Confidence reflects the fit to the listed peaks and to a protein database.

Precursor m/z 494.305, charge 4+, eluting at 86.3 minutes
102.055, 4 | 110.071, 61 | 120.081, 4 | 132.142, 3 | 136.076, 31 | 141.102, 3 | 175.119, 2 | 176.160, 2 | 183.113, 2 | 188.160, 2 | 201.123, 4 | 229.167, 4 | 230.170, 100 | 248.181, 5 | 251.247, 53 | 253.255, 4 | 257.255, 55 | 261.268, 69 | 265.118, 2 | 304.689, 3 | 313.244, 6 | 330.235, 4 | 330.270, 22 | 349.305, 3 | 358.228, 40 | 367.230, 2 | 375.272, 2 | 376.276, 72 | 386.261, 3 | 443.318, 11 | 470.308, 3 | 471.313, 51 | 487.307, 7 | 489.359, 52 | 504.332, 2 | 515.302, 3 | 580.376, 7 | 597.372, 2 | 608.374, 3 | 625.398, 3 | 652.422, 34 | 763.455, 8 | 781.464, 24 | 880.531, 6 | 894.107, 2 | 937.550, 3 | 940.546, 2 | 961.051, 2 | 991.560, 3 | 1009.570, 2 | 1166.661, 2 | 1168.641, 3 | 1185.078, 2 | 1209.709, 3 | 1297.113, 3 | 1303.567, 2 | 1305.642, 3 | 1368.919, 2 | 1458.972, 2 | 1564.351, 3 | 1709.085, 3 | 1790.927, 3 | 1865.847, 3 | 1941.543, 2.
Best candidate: (+229.16)-QLHK(+229.16)EVEYLK(+229.16)
How sure: 0.99
Alternative assignments: none found
Formula: C83[13C]12H155N18[15N]3O23 | Monoisotopic mass: 1973.1918 Da | Bonds covered: 9 of 9 | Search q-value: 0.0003 | From protein: C1q domain-containing protein (MGAL_10B068460, A0A8B6BRR3) | Protein positions: 90-99 | Organism: Mytilus galloprovincialis | Neutral mass: 1973.191 Da | Order not fixed by the main ion series: none
Ion assignments: 102.055 immonium E; 110.071 immonium H; 136.076 immonium Y; 230.170 intact tag; 304.689 b3²⁺; 330.235 a1; 358.228 b1; 376.276 y1; 443.318 a2; 471.313 b2; 487.307 internal K(+229.16)E; 489.359 y2; 580.376 a3; 597.372 b6²⁺; 608.374 b3; 652.422 y3; 763.455 y4-H2O; 781.464 y4; 880.531 y5; 991.560 y6-H2O; 1009.570 y6

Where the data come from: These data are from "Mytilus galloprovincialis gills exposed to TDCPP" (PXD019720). Sample organism: Mytilus galloprovincialis. Conditions of this sample: run type: fraction series; material: gills; mixed conditions: control, solvent control (acetone) and TDCPP 10 µg/L at 7 and 28 days; extract: high pH reversed-phase peptide fraction; fraction: fraction 6. The sample was digested using trypsin. Instrument: LTQ Orbitrap Elite.